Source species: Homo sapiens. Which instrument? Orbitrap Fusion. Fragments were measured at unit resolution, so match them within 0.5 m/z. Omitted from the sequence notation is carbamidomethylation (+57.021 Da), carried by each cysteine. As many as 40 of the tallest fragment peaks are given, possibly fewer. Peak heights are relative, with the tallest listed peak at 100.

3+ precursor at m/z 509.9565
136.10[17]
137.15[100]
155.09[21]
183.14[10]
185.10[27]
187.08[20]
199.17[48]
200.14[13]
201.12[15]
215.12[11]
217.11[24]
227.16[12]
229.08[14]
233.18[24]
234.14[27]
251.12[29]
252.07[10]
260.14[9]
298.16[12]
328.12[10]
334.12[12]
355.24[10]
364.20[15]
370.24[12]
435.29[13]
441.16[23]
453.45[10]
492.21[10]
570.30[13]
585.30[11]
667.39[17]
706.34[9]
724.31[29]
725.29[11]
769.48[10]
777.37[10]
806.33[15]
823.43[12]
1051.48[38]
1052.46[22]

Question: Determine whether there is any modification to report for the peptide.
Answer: Yes, this peptide has a heavy SILAC label on K4 and a heavy SILAC label on K15.

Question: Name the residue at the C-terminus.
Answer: Lysine [K].

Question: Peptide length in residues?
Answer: 15 residues.

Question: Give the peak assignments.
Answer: y1+ at 155.09, y4+ at 370.24, y5+ at 441.16, y6+ at 570.30, y7+ at 667.39, y7++ at 334.12, y8+ at 724.31, y9+ at 823.43, y11+ at 1051.48, b2+ at 227.16, y1-H2O+ at 137.15, y8-H2O+ at 706.34, y12-H2O++ at 585.30, a2+ at 199.17, y8+ isotope at 725.29, y11+ isotope at 1052.46

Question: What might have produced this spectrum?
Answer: LINK[Label:13C(6)15N(2)]PMVGPEAGGTK[Label:13C(6)15N(2)] (near certain)

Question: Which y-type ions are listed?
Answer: y1, y4, y5, y6, y7, y8, y9 and y11.

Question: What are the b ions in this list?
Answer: b2.

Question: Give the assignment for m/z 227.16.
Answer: The ion at m/z 227.16 is b2+, corresponding to the first 2 residues (LI), charge 1+.

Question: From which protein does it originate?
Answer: STE20-like serine/threonine-protein kinase (SLK, Q9H2G2), residues 584 to 598.